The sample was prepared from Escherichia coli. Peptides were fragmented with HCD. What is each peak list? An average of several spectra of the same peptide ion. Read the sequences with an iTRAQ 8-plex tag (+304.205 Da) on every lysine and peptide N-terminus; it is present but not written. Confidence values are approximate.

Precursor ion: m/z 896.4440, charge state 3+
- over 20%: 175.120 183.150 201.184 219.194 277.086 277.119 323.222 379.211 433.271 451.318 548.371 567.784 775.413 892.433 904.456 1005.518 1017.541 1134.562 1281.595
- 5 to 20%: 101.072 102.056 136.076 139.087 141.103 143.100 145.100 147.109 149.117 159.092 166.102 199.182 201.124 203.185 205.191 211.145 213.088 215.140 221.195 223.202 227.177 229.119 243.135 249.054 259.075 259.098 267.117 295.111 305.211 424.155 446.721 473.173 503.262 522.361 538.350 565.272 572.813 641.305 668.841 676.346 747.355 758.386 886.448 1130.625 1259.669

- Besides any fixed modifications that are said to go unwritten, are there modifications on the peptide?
  Yes (oxidation on M8).

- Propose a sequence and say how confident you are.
  QDQTDIEM[Oxidation]FELLEPIADGFR, 0.99

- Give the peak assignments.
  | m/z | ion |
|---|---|
| 775.413 | y7+ |
| 379.211 | y3+ |
| 892.433 | b5+ |
| 904.456 | y8+ |
| 1005.518 | b6+ |
| 1134.562 | b7+ |
| 1017.541 | y9+ |
| 433.271 | b1+ |
| 277.119 | internal FE |
| 277.086 | internal EM[Oxidation] |
| 175.120 | y1+ |
| 183.150 | internal PI-CO |
| 1281.595 | b8+ |
| 305.211 | whole tag |
| 102.056 | Imm-E |
| 1130.625 | y10+ |
| 211.145 | internal PI |
| 424.155 | internal EM[Oxidation]F |
| 243.135 | internal IE |
| 565.272 | y5+ |
| 267.117 | internal M[Oxidation]F-CO |
| 295.111 | internal M[Oxidation]F |
| 101.072 | Imm-Q |
| 215.140 | internal IE-CO |
| 886.448 | y8-H2O+ |
| 199.182 | internal LL-CO |
| 758.386 | y7-NH3+ |
| 259.075 | internal EM[Oxidation]-H2O |
| 1259.669 | y11+ |
| 201.124 | internal DI-CO |
| 229.119 | internal DI |
| 227.177 | internal LL |

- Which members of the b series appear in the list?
  b1, b5, b6, b7 and b8.

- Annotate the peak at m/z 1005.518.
  The peak at m/z 1005.518 comes from b6+, that is, the first 6 residues (QDQTDI), charge 1+.

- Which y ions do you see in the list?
  y1, y3, y5, y7, y8, y9, y10 and y11.